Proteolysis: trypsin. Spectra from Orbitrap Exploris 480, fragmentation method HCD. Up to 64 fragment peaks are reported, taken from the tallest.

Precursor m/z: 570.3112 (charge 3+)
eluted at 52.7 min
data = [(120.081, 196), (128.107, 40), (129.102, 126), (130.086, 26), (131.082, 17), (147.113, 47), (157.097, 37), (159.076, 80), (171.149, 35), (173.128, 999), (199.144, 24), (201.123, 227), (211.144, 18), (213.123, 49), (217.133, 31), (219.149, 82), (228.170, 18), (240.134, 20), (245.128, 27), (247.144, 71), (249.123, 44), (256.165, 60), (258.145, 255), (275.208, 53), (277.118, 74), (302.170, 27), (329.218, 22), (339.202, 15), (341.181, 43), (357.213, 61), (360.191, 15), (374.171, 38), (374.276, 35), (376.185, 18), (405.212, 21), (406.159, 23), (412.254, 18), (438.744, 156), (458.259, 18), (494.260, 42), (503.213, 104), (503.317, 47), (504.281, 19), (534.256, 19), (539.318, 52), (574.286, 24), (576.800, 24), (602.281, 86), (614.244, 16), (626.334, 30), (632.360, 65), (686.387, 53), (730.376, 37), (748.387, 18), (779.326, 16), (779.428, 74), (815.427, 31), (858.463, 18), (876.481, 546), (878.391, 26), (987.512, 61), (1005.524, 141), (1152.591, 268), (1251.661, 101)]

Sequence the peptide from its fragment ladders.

The precursor at m/z 570.3112 with charge 3+ has a neutral mass of 1707.912 Da.

y series, read from the C-terminus, starting from water plus a proton (19.018):
y1 147.113: +128.095 = K
y2 275.208: +128.095 = K
y3 374.276: +99.068 = V
y4 503.317: +129.041 = E
y5 632.360: +129.043 = E
y6 779.428: +147.068 = F
y7 876.481: +97.053 = P
y8 1005.524: +129.043 = E
y9 1152.591: +147.067 = F
y10 1251.661: +99.070 = V
Delta mass, final y ion to intact peptide (MH+): 457.26 = residues not identified by this step

Here is the b series, read from the N-terminus and starting from a proton (1.007):
b2 201.123: +200.116 = a gap that may be L/I + S, or T + V (this step gives no order)
b3 302.170: +101.047 = T
b(n) 458.259: +156.089 = a gap that may be R, or G + V (this step gives no order)

So far the sequence reads (200.116 Da)T(156.089 Da)VFEPFEEVKK, with masses in place of the unread parts.

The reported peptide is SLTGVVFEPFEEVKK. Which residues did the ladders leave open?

Gap 200.116 -> SL (200.116)
Gap 156.089 -> GV (156.090)
The whole peptide comes to 1707.908 Da, against 1707.912 measured.

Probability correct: 99%
Fragment matches: {"147.113": "y1 +K", "275.208": "y2 +K", "374.276": "y3 +V", "503.317": "y4 +E", "632.360": "y5 +E", "779.428": "y6 +F", "876.481": "y7 +P", "438.744": "y7^2+", "1005.524": "y8 +E", "1152.591": "y9 +F", "576.800": "y9^2+", "1251.661": "y10 +V", "626.334": "y10^2+", "201.123": "b2 +SL", "302.170": "b3 +T", "458.259": "b5 +GV", "129.102": "y1-18", "130.086": "y1-17", "858.463": "y7-18", "987.512": "y8-18", "494.260": "y8-18^2+", "341.181": "b4-18", "539.318": "b6-18", "686.387": "b7-18", "815.427": "b8-18", "173.128": "a2", "131.082": "internal TG-28", "157.097": "internal GV", "159.076": "internal TG", "171.149": "internal VV-28", "199.144": "internal VV", "217.133": "internal PF-28", "219.149": "internal VF-28", "228.170": "internal VK", "240.134": "internal TGV-18", "245.128": "internal PF", "247.144": "internal VF", "249.123": "internal FE-28", "256.165": "internal GVV", "258.145": "internal TGV", "277.118": "internal FE", "339.202": "internal EVK-18", "357.213": "internal EVK", "374.171": "internal FEP", "376.185": "internal VFE", "406.159": "internal FEE", "503.213": "internal EPFE", "602.281": "internal PFEEV", "730.376": "internal PFEEVK", "120.081": "imm. F"}